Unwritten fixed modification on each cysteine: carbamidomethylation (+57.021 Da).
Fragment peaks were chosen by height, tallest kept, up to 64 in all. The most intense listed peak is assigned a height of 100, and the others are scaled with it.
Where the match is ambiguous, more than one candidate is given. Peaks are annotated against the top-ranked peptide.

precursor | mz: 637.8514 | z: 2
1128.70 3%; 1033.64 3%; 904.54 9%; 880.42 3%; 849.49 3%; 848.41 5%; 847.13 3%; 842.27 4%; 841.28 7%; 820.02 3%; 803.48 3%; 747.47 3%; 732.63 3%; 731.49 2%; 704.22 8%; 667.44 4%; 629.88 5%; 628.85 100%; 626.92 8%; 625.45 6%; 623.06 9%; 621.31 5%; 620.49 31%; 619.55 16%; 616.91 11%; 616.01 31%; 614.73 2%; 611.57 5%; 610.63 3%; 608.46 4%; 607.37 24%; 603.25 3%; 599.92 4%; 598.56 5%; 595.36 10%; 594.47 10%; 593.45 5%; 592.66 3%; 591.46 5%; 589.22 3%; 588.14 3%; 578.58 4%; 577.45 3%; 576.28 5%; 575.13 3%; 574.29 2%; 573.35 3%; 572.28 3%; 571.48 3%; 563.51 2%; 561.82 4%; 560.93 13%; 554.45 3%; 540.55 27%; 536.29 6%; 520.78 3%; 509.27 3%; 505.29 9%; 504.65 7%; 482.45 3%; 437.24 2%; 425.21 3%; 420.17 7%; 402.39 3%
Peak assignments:
420.17,y4
628.85,parent-18^2+
667.44,b6-17
803.48,y7
904.54,y8
1033.64,y9
Top hit: QIETVIK(carb)GTDK [low, 60%] / QIETVIKGTDK(carb) [very low, 10%]
The fragments leave the site open.
Observed mass: 1273.688 Da

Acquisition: Source organism: Bacillus subtilis subsp. subtilis str. 168. Digestion of the proteins employed trypsin. Method used for fragmentation: CID. Low-resolution MS/MS; allow 0.5 m/z on fragment masses.